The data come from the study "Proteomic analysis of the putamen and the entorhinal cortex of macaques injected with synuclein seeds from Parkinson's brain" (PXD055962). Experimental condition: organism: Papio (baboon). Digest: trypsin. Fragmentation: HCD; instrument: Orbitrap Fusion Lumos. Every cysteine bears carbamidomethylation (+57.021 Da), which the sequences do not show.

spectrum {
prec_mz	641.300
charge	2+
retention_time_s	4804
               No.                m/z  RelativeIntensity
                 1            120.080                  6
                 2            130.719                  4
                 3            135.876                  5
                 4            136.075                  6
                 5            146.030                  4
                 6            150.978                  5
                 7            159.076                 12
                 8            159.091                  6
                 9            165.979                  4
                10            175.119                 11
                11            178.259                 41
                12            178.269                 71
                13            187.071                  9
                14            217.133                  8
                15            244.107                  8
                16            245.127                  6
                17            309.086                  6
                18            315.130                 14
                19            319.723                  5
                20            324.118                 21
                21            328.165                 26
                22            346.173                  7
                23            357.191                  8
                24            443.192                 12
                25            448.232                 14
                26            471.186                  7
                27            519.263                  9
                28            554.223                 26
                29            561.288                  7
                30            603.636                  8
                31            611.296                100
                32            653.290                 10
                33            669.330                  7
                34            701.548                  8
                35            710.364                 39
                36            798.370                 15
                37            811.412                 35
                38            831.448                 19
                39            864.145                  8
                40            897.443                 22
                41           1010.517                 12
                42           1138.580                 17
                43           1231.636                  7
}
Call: (-17.03)-QDPFTVYMAAR (near certain)
Bond coverage: 6 of 10
Labelled peaks: imm. F 120.080 | imm. Y 136.075 | y1 175.119 | internal PF-CO 217.133 | internal PF 245.127 | b3 324.118 | internal PFT-H2O 328.165 | internal PFT 346.173 | a4 443.192 | y4 448.232 | b4 471.186 | y9-H2O²⁺ 519.263 | b5-H2O 554.223 | y5 611.296 | b6-H2O 653.290 | y6 710.364 | y7 811.412